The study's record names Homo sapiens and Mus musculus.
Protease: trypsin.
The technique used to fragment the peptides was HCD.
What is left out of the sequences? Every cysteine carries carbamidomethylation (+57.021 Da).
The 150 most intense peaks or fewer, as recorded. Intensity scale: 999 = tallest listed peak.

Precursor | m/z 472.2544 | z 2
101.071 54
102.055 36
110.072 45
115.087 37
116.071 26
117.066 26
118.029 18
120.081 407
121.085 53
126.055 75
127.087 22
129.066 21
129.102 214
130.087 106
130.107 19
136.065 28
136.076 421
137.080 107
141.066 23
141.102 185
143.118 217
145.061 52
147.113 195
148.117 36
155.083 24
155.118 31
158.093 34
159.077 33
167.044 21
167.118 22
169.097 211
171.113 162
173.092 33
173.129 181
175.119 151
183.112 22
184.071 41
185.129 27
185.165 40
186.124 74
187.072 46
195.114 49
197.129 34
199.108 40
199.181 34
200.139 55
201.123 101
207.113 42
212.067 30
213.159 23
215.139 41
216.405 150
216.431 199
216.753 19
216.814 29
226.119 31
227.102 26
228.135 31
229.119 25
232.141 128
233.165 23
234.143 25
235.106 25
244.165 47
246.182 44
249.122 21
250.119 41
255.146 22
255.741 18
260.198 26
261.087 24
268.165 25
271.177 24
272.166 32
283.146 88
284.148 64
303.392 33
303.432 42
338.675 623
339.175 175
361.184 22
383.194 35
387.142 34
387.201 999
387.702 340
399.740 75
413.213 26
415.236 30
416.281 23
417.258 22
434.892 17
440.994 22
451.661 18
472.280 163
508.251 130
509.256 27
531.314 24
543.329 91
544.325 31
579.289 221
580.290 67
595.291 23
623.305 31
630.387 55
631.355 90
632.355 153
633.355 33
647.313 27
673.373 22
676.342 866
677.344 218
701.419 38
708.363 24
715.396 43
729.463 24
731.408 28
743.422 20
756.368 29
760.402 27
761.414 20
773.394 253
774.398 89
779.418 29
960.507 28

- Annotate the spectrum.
  - 175.119: y1
- 232.141: y2
- 361.184: y3
- 508.251: y4
- 579.289: y5
- 676.342: y6
- 338.675: y6²⁺
- 773.394: y7
- 387.201: y7²⁺
- 171.113: b2
- 268.165: b3
- 158.093: y1-NH3
- 756.368: y7-NH3
- 143.118: a2
- 141.102: internal AP-CO
- 159.077: internal EG-CO
- 167.118: internal PP-CO
- 169.097: internal AP
- 187.072: internal EG
- 195.114: internal PP
- 102.055: immonium E
- 120.081: immonium F
- 121.085: immonium F+i
- 339.175: y6²⁺+i
- 387.702: y7²⁺+i
- 509.256: y4+i
- 580.290: y5+i
- 677.344: y6+i
- 774.398: y7+i

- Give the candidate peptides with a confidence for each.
    VAPPAFEGR, probability 99%

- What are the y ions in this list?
  y1, y2, y3, y4, y5, y6 and y7.